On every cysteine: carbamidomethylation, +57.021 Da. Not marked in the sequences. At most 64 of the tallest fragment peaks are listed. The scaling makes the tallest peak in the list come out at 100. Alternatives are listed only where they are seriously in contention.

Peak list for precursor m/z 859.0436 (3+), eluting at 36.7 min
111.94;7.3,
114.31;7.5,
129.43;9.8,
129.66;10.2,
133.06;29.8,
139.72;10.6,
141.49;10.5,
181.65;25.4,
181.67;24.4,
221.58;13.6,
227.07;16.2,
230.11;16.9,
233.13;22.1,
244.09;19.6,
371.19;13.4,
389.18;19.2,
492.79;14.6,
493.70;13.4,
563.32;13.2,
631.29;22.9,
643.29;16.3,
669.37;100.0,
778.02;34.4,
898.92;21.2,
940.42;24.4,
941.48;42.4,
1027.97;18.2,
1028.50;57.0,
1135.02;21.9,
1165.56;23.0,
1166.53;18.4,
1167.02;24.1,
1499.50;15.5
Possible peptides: {"DQPYQM[Oxidation]DATSEQHSSGQPPQATR": "fairly high"}
Mods: oxidation on M6; Monoisotopic mass: 2574.1041 Da; Precursor mass error: +1.9 ppm; Bond coverage: 6 of 22; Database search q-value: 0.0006; Organism: Mycobacterium tuberculosis; Observed mass: 2574.109 Da; Residues whose order the peaks leave open: D1-Q2, P3-M6, D7-Q12, S15-Q17, P18-R23
Fragment matches: y6 = 669.37 | y10 = 1028.50 | y9 = 941.48 | y21^3 = 778.02 | y11 = 1165.56 | y17^2 = 898.92 | b2 = 244.09 | int(QPY) = 389.18 | y21^2 = 1166.53 | b2-NH3 = 227.07

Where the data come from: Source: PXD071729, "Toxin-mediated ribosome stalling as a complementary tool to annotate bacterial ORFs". The specimen is from Mycobacterium tuberculosis H37Rv. Digest: trypsin. Data were collected on Orbitrap Eclipse.